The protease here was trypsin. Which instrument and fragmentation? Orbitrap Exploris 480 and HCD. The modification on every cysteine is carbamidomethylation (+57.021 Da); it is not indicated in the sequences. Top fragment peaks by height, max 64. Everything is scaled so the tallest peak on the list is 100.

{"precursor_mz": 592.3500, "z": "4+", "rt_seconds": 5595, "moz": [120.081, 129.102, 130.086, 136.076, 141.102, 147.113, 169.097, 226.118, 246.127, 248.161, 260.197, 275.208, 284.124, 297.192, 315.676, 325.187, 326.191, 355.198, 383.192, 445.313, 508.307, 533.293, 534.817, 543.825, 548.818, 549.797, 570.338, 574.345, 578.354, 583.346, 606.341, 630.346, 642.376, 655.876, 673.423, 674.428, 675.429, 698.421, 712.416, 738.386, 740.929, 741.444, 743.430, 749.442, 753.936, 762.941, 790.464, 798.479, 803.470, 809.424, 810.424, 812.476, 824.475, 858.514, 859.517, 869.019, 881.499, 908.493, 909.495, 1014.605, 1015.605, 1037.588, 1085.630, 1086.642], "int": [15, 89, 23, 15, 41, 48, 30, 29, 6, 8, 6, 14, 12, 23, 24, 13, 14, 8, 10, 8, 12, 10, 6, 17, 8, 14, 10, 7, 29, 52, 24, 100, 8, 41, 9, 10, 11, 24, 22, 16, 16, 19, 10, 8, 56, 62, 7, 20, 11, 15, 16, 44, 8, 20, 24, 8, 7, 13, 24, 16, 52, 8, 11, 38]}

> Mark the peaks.
y1: 147.113
y2: 248.161
y5: 533.293
y6: 630.346
y6 2+: 315.676
y7: 743.430
y11 2+: 578.354
b6: 698.421
b9 2+: 549.797
b10 2+: 606.341
b11 2+: 655.876
b12 2+: 712.416
b13 2+: 762.941
b14 2+: 812.476
b15 2+: 869.019
y1-H2O: 129.102
y1-NH3: 130.086
b13-H2O 2+: 753.936
b14-H2O 2+: 803.470
internal PGE: 284.124
internal PGEV: 383.192

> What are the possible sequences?
VIRTLDERDIVITVLPGEVTK
Match confidence: high, 90%

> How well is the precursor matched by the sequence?
m/z calculated: 592.3468. Resulting error: +5.4 ppm.

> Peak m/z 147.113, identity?
m/z 147.113 represents y1, namely the last residue (K), charge 1+.

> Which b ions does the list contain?
b6, b9, b10, b11, b12, b13, b14 and b15.